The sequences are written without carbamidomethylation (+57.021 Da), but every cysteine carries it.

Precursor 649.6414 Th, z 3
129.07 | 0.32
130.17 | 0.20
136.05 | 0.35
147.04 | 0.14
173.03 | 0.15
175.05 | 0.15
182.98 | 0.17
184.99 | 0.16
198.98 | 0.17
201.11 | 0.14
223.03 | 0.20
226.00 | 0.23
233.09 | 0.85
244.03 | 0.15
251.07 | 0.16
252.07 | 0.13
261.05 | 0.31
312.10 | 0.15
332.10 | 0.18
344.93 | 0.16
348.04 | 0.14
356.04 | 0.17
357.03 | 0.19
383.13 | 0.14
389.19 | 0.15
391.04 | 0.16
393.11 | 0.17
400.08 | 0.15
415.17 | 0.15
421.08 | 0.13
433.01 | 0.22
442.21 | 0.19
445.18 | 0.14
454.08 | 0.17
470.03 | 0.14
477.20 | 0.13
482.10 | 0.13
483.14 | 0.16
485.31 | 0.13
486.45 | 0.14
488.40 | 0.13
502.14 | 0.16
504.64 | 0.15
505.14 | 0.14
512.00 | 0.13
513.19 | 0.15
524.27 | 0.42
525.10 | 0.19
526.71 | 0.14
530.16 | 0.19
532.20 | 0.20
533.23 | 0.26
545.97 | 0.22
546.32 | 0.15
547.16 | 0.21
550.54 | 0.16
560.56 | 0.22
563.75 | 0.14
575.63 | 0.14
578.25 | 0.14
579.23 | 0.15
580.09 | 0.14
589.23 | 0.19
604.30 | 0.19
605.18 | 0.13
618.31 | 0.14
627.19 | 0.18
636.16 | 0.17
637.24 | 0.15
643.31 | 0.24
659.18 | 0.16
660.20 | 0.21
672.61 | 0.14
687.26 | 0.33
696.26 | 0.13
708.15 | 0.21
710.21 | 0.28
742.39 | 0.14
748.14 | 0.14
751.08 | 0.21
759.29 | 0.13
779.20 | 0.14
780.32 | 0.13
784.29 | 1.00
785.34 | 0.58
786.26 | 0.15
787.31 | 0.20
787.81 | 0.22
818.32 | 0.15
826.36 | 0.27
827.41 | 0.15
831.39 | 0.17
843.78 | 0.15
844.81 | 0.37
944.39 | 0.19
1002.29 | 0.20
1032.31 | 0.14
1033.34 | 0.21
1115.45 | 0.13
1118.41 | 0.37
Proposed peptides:
1) QAAEM(+15.99)LCDDIPYIVHR - 98%
Modifications: oxidation on M5 | Molecular formula: C83H131N23O27S2 | Calculated mass: 1945.9026 Da | Precursor error: -0.1 ppm | Bond coverage: 7 of 15 | Protein: Uncharacterized protein (Tery_5011, Q10V01) | Position in protein: 172-187
Ions assigned:
  175.05 y1
  312.10 y2
  524.27 y4
  687.26 y5
  784.29 y6
  400.08 b4
  660.20 b6
  818.32 b14 2+
  182.98 b2-NH3
  1032.31 b9-H2O
  393.11 y3-H2O or y6 2+
  136.05 imm(Y)
  525.10 y4 M+1
  785.34 y6 M+1

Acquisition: The sample under study is from Trichodesmium erythraeum IMS101. Sample conditions: strain: IMS101. Proteins were subjected to digestion with trypsin. Recorded on Orbitrap Fusion. Fragments were measured at unit resolution, so match them within 0.5 m/z.